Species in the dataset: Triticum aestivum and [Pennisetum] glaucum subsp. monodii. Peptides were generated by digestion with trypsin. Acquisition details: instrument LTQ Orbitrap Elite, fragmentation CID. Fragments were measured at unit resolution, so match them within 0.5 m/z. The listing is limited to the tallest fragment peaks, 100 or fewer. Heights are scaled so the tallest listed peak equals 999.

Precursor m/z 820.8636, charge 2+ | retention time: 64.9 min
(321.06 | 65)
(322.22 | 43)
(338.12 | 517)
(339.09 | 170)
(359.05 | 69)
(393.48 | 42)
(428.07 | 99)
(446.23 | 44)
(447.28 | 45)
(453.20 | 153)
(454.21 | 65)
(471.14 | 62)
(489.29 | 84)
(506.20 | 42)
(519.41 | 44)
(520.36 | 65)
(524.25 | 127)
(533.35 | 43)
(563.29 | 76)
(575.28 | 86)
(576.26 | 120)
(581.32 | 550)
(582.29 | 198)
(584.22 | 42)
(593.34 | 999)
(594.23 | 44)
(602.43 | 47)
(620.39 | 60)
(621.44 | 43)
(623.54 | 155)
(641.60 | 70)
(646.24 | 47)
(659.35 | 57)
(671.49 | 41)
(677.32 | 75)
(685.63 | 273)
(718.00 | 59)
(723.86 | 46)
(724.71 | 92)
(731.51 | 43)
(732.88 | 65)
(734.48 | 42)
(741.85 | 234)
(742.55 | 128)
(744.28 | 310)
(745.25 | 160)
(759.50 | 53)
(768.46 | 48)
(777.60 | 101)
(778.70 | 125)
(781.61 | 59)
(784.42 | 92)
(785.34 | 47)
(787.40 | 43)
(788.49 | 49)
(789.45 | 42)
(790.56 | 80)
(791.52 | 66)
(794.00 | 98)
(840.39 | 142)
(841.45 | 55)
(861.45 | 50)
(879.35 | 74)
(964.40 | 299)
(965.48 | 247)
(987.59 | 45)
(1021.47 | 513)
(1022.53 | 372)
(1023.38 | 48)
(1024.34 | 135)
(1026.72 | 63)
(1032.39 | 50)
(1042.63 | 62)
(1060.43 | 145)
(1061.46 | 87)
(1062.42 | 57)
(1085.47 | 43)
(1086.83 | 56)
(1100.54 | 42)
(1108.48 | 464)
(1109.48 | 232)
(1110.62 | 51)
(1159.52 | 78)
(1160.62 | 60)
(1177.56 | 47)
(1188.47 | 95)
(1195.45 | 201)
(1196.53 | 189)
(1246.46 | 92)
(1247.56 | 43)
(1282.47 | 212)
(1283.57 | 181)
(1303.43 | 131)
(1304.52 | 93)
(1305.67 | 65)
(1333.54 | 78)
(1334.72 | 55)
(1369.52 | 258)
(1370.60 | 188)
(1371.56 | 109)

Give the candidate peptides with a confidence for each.
SAISSSSGYGYGADYR
How sure: 99%

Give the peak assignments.
338.12: y2, 453.20: y3, 524.25: y4, 581.32: y5, 744.28: y6, 964.40: y8, 1021.47: y9, 1108.48: y10, 1195.45: y11, 1282.47: y12, 1369.52: y13, 741.85: y14^2, 777.60: y15^2, 446.23: b5, 533.35: b6, 620.39: b7, 677.32: b8, 840.39: b9, 1060.43: b11, 1188.47: b13, 1303.43: b14, 321.06: y2-17, 506.20: y4-18, 563.29: y5-18, 1177.56: y11-18, 659.35: b8-18, 879.35: b10-18, 454.21: y3 iso1, 582.29: y5 iso1, 745.25: y6 iso1, 841.45: b9 iso1, 1022.53: y9 iso1, 1061.46: b11 iso1, 1109.48: y10 iso1, 1196.53: y11 iso1, 1283.57: y12 iso1, 1304.52: b14 iso1, 1370.60: y13 iso1

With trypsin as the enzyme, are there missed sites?
The peptide contains none.